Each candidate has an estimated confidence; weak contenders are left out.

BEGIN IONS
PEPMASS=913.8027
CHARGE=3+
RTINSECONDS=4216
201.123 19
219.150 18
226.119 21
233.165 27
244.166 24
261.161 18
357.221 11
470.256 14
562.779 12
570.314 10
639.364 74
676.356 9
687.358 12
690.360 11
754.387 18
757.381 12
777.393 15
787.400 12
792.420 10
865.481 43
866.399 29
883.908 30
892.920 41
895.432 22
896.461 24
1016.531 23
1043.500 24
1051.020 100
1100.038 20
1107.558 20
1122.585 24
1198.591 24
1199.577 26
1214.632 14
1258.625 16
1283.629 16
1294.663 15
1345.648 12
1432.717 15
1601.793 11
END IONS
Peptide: SLRAPREELSPASSGNAVYDFFIGR
Confidence in the match: 0.90
PTMs: none | Calculated monoisotopic mass: 2738.3776 Da | Precursor error: +3.2 ppm | Explained intensity: 36% | Backbone bonds with an ion: 9 of 24 | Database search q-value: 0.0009
Interpreted peaks: y5 (639.364); y6 (754.387); y8 (1016.531); y11 (1258.625); y12 (1345.648); b2 (201.123); b3 (357.221); b8++ (470.256); b10++ (570.314); b20++ (1051.020); b10-NH3 (1122.585)

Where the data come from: The sample was obtained from Mus musculus. Protease: trypsin. MS instrument: Q Exactive HF-X | fragmentation: HCD.